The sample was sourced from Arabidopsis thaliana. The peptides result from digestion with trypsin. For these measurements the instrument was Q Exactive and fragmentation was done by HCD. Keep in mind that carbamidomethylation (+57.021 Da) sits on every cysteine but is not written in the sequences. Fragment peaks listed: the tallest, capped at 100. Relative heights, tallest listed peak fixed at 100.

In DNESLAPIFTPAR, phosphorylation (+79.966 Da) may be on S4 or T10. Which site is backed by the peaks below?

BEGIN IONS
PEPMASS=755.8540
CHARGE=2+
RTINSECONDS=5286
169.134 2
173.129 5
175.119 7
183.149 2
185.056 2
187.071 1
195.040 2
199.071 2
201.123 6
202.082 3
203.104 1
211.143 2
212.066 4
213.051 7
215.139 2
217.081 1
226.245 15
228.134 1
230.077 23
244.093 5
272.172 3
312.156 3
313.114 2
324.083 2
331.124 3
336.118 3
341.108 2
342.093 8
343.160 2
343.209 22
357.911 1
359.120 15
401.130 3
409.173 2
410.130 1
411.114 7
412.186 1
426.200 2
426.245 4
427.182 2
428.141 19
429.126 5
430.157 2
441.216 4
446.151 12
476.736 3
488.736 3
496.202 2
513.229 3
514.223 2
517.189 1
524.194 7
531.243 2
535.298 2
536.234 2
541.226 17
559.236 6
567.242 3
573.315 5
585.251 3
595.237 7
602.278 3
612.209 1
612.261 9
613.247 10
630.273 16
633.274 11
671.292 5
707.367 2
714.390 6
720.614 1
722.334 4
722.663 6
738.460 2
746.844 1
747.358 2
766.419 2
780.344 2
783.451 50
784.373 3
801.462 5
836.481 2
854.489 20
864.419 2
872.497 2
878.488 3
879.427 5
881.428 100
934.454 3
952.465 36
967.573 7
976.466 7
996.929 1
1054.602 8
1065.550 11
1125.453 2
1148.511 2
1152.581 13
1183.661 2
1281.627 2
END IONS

The modification is on T10: DNESLAPIFT(ph)PAR. The modification must be on T10, not on S4, to fit b6 at 630.273, y7 at 881.428 and y8 at 952.465.

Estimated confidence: 99%
Fragment assignments: 881.43 y7, 783.45 y7-H3PO4, 952.47 y8, 230.08 b2, 343.21 y3, 854.49 y8-H3PO4, 428.14 b4-H2O, 541.23 b5-H2O, 630.27 b6, 359.12 b3, 1152.58 y10, 446.15 b4, 1065.55 y9, 613.25 b6-NH3, 612.26 b6-H2O, 1054.60 y10-H3PO4, 342.09 b3-NH3, 213.05 b2-NH3, 967.57 y9-H3PO4, 175.12 y1, 559.24 b5, 201.12 int. SL, 244.09 int. NE, 173.13 int. SL-CO, 671.29 y5, 429.13 b4-NH3, 573.32 y5-H3PO4, 426.25 y4-H3PO4, 441.22 y7++, 212.07 b2-H2O, 331.12 a3, 934.45 y8-H2O, 476.74 y8++, 784.37 y6, 602.28 a6, 202.08 a2, 199.07 int. ES-H2O, 341.11 b3-H2O, 183.15 int. PI-CO, 211.14 int. PI, 531.24 a5, 1281.63 y11, 217.08 int. ES, 746.84 parent-H2O++